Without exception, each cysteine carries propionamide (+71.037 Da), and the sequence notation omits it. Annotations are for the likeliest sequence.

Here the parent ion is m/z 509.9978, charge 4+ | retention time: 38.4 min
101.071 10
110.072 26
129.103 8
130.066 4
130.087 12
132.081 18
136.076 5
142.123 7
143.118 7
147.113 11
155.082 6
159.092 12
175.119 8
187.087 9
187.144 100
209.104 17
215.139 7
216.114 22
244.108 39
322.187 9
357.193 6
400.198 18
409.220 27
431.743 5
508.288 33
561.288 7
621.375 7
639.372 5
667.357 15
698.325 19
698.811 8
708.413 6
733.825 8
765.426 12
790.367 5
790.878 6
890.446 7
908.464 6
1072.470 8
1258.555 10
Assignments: 147.113 is y1 +K, 561.288 is y5, 1072.470 is y9, 1258.555 is y10 +W, 733.825 is y12^2 +AH, 790.367 is y13^2 +I, 215.139 is b2 +TI, 129.103 is y1-H2O, 130.087 is y1-NH3, 187.144 is a2, 357.193 is IGW internal, 110.072 is H immonium, 159.092 is W immonium
Candidate peptides:
- TIGWIAHWNEMHDEGIK | high
Modifications: none
Chemical formula: C92H133N25O26S
Monoisotopic mass: 2035.9574 Da
Mass error: +2.3 ppm
Explained intensity: 39%
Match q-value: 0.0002
Neutral mass: 2035.962 Da
Residues the ladder does not order: T1-I2, G3-W4, A6-H7, N9-H12, D13-I16
Looks chimeric with: YVHPGLPGSLVSFR, charge 3, m/z 510.28; its peaks: 175.119 is y1, 322.187 is y2, 400.198 is b3, 409.220 is y3, 508.288 is y4, 621.375 is y5, 667.357 is b6, 765.426 is y7, 908.464 is b9

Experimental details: Cleaved with trypsin. Data were collected on Q Exactive.